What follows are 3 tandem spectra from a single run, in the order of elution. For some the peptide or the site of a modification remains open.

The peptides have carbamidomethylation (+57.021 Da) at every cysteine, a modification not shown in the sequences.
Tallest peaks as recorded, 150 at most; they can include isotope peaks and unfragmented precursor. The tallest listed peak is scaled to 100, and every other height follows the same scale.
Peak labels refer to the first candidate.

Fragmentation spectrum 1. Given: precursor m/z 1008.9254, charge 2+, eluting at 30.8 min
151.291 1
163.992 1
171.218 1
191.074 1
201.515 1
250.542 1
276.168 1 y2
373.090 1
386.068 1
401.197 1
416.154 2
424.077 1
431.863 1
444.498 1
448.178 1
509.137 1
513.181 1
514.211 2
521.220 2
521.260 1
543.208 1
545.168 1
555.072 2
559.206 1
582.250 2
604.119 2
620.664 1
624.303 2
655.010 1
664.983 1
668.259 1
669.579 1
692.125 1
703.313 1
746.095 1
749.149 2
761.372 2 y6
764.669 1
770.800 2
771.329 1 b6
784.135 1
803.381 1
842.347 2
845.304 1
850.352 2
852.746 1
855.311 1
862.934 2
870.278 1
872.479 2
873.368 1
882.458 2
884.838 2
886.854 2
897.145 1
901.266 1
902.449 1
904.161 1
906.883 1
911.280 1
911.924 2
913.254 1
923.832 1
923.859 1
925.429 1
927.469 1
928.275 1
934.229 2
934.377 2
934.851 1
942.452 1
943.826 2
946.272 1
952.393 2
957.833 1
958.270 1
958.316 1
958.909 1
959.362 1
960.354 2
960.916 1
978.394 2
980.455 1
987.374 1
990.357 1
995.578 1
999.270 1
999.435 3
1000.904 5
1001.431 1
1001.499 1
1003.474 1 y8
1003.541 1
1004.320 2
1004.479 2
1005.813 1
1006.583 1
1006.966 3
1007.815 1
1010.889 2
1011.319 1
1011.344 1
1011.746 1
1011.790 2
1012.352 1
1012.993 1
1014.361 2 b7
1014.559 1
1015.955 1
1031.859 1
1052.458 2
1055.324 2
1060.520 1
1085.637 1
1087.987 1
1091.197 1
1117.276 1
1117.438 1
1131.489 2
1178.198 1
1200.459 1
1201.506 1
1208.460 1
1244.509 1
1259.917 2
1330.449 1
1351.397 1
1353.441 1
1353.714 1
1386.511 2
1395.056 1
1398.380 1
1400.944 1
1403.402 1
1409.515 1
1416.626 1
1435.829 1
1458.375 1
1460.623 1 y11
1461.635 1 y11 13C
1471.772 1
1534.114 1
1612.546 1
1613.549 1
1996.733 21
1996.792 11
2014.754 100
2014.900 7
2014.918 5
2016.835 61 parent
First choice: ALEY(ph)TIY(ph)NQELNETR
Chance of being right: 0.60
Lower-ranked matches: ALEYT(ph)IY(ph)NQELNETR (confidence 0.30)

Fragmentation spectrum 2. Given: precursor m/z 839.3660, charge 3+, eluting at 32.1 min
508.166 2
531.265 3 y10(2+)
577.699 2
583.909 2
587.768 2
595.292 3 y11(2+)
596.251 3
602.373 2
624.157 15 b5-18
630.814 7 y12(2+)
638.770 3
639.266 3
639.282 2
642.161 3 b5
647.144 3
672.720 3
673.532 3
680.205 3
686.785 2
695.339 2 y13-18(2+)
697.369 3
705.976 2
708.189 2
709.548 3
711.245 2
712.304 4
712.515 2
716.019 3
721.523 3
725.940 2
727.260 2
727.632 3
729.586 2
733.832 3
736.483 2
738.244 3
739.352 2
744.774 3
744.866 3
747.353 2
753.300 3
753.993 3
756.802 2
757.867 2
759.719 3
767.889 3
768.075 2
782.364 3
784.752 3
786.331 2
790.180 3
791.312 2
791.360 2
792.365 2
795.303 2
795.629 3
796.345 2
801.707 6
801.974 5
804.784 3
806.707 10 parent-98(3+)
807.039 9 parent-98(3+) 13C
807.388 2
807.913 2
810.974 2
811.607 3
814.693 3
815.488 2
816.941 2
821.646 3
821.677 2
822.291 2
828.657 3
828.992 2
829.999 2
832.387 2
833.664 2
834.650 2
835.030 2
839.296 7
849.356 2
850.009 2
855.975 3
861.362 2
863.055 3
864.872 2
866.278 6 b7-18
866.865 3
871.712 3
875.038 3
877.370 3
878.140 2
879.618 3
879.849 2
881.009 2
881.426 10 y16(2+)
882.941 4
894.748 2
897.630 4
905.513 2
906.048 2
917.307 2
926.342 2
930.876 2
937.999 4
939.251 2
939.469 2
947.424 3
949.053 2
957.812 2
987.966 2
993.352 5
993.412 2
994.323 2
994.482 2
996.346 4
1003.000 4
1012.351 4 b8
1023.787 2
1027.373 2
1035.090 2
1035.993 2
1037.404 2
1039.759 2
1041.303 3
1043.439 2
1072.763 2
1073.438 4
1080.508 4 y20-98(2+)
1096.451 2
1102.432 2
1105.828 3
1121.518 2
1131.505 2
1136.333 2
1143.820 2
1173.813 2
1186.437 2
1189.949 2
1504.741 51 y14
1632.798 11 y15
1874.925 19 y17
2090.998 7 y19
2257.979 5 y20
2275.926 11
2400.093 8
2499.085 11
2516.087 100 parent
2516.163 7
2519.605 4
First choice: EES(ph)SELEQPFAQDTSSVGPDRK
Chance of being right: 0.80
Lower-ranked matches: EESS(ph)ELEQPFAQDTSSVGPDRK (confidence 0.10)

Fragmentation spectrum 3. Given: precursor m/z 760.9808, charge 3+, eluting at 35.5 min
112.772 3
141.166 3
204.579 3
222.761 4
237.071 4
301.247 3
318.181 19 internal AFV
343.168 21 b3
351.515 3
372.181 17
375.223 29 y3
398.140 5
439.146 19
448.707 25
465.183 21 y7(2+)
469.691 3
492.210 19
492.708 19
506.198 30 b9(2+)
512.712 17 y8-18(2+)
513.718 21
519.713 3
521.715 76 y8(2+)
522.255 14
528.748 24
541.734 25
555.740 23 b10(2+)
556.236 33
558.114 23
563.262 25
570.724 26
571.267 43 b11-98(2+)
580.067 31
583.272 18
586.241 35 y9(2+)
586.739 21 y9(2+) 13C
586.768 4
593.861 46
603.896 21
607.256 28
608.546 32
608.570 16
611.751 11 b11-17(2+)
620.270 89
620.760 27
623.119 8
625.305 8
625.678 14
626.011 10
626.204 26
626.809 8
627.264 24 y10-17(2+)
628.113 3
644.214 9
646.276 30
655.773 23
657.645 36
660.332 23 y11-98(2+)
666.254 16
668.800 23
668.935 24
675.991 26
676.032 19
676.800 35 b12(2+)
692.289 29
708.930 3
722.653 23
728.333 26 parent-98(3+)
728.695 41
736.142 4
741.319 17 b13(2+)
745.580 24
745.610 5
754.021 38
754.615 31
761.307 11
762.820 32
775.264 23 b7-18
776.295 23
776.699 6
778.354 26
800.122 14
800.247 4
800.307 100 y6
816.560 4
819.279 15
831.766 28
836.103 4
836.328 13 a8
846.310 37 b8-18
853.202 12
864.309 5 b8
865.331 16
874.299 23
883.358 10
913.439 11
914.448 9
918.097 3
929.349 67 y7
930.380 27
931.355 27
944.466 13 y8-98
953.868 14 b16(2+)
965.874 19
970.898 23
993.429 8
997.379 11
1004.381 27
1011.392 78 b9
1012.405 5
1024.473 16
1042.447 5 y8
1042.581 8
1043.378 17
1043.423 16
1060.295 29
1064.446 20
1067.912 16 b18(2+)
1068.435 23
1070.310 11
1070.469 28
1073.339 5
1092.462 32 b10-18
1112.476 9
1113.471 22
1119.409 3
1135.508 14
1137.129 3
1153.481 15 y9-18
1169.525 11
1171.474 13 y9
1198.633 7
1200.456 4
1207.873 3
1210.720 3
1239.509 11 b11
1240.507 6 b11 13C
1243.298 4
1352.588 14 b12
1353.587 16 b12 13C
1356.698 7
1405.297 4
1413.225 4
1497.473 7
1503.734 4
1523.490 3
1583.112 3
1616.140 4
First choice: EGRPS(ph)GEAFVELES(ph)EEEVK
Chance of being right: 0.99
Calculated monoisotopic mass: 2279.9236 Da
Intensity explained: 34%
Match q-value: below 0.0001

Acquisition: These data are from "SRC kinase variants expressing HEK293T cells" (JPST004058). organism=Homo sapiens. HEK293T cells expressing GFP-fused SRC kinase domain variants were compared with GFP-only control cells. Phosphopeptides were enriched and analysed by phosphoproteomics to study the effects of the variants. The sample: strain: HEK293T; material: cell lysate; extract: TiO2 phosphopeptide enrichment. Protease: trypsin.